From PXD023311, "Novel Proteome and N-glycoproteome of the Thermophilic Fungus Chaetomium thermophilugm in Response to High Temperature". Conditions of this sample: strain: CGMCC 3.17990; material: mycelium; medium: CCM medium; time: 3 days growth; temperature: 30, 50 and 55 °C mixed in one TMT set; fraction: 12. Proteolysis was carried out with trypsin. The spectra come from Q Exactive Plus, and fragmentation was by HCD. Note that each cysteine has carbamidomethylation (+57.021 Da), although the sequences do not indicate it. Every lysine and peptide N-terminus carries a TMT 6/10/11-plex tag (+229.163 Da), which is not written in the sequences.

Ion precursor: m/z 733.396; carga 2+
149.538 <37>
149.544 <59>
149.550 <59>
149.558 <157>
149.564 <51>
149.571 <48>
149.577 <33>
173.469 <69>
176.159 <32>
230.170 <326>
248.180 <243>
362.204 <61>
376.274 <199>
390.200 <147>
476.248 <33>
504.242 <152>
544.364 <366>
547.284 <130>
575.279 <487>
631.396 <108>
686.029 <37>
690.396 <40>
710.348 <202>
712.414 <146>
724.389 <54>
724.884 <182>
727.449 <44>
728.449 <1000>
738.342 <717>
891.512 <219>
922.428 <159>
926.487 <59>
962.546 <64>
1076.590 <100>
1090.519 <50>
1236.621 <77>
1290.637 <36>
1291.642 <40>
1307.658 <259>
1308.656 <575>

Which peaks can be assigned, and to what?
{"y1": 376.274, "y3": 544.364, "y4": 631.396, "y5": 728.449, "y6": 891.512, "y7": 962.546, "y8": 1076.590, "b1": 390.200, "b2": 504.242, "b3": 575.279, "b4": 738.342, "b6": 922.428, "b8": 1090.519, "a1": 362.204, "a2": 476.248, "a3": 547.284, "a4": 710.348, "prec-H2O²⁺": 724.389, "prec-NH3²⁺": 724.884, "cleaved tag": 230.170}

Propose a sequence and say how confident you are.
CNAYPSPAK 99%

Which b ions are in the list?
b1, b2, b3, b4, b6 and b8.

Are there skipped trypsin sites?
None were missed.